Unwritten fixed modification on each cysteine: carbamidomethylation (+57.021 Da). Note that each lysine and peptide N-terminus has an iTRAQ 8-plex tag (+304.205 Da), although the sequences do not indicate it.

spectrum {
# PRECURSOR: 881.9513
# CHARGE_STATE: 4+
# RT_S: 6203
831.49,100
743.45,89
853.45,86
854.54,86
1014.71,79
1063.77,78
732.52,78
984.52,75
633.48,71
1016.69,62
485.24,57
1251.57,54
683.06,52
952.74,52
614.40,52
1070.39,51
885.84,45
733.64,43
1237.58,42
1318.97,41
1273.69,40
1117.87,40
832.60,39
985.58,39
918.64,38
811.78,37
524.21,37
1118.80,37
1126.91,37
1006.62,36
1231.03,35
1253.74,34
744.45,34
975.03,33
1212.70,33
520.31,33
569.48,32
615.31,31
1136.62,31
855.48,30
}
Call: NTLVVSFADLEQFNQQLSTTIQEEFYR
Match probability: 99%
Calculated mass: 3523.7778 Da
Cleavages seen: 14 of 26
Measured neutral mass: 3523.776 Da
Order not fixed by the main ion series: N1-T2, A8-E11, F13-Q16, S18-T20, I21-Q22, F25-R27
Fragment matches: 831.49 = b5+ | 743.45 = y5+ | 732.52 = b4+ | 984.52 = y7+ | 633.48 = b3+ | 1016.69 = y16++ | 485.24 = y3+ | 952.74 = y15++ | 614.40 = y4+ | 1070.39 = b16++ | 733.64 = b4+ iso1 | 1273.69 = y10+ | 832.60 = b5+ iso1 | 985.58 = y7+ iso1 | 918.64 = b6+ | 1126.91 = b17++ | 1231.03 = y20++ | 744.45 = y5+ iso1 | 520.31 = b2+

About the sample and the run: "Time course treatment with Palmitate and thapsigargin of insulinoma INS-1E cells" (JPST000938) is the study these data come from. The sample was sourced from Rattus rattus. Recorded for this sample: material: INS-1E insulinoma cells; strain: INS-1E. Digested with trypsin. Fragmentation: CID; instrument: LTQ Orbitrap Velos. Fragment m/z values are accurate only to about 0.5.